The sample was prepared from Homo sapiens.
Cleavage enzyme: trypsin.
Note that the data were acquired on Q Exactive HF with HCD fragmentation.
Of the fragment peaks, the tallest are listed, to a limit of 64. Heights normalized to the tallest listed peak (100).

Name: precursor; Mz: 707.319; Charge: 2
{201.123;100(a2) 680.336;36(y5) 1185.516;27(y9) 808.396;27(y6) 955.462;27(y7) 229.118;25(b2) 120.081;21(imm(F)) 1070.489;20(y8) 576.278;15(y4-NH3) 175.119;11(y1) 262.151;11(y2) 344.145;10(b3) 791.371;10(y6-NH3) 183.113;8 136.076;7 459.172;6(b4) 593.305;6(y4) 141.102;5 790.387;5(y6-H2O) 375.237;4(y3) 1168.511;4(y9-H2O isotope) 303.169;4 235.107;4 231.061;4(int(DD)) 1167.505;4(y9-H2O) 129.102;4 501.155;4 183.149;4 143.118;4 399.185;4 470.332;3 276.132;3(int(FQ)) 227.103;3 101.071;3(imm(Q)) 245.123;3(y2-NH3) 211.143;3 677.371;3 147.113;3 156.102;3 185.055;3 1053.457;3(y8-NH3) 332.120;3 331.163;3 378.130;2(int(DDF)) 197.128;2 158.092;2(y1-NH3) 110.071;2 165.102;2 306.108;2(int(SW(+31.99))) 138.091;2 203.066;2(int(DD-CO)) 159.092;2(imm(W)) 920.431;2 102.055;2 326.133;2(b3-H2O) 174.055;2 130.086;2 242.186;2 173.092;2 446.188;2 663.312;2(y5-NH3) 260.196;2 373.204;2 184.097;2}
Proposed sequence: DLDDFQSW(+31.99)LSR, probability 90%
PTMs: dioxidation on W8
Formula: C61H88N16O23
Theoretical neutral mass: 1412.6208 Da
Intensity explained: 80%
Bonds covered: 9 of 10
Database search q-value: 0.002
Protein: Spectrin beta chain, non-erythrocytic 1 (SPTBN1, Q01082)
Location: 1070-1080
Order not shown by the fragments: D1-L2